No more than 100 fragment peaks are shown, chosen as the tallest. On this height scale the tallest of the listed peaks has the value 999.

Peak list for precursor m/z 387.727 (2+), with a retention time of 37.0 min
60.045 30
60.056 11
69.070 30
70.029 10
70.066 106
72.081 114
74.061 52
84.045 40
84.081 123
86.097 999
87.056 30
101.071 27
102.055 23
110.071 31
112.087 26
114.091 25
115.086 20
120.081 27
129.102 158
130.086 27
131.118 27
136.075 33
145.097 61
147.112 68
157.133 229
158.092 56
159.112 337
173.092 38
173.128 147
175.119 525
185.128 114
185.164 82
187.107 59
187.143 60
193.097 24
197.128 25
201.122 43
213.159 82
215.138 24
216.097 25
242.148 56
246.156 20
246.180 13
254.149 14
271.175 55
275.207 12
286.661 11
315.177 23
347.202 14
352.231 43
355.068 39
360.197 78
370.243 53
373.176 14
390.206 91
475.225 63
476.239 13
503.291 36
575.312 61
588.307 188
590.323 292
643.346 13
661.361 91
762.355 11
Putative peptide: LASISQR
Estimated confidence: very high, 99%
Mods: none; Calculated monoisotopic mass: 773.4396 Da; Protein: Histone-lysine N-methyltransferase SET5 (SET5, P38890); Observed mass: 773.439 Da
Labelled peaks: imm S 60.05, imm Q-NH3 84.05, imm L/I 86.10, imm Q 101.07, imm R-NH3 112.09, a2 157.13, y1-NH3 158.09, int SI-CO 173.13, y1 175.12, b2 185.13, int SI 201.12, int SQ 216.10, b3-H2O 254.15, y5-H2O²⁺ 286.66, y3 390.21, y4 503.29, y5 590.32, y6-H2O 643.35, y6 661.36

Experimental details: The sample comes from Saccharomyces cerevisiae. Conditions of this sample: material: whole cell lysate, affinity pulldown eluate; medium: YPD; time: mid-exponential phase. Protease for the digest: trypsin. Mass spectrometer: Q Exactive.